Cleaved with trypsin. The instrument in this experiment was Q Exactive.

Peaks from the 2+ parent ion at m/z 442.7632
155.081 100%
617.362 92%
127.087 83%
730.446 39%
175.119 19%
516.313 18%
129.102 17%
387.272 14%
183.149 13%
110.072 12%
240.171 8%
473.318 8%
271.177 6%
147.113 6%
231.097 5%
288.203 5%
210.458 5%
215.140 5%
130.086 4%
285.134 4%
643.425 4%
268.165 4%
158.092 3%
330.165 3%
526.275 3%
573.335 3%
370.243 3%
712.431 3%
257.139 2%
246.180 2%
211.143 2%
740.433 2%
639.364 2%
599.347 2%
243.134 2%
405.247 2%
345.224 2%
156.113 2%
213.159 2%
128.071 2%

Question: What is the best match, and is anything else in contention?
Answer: {"GPITEVLR": "99%"}

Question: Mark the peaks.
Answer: 175.119 = y1 | 288.203 = y2 | 387.272 = y3 | 516.313 = y4 | 617.362 = y5 | 730.446 = y6 | 155.081 = b2 | 268.165 = b3 | 158.092 = y1-17 | 271.177 = y2-17 | 370.243 = y3-17 | 599.347 = y5-18 | 712.431 = y6-18 | 405.247 = y7-18^2 | 127.087 = a2 | 240.171 = a3 | 183.149 = internal PI-28 | 211.143 = internal PI | 213.159 = internal VL | 215.140 = internal IT | 231.097 = internal TE | 330.165 = internal TEV

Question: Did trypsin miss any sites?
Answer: Missed sites: 0.

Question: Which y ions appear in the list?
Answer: y1, y2, y3, y4, y5 and y6.

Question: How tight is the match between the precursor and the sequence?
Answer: -1.0 ppm, based on a calculated m/z of 442.7636.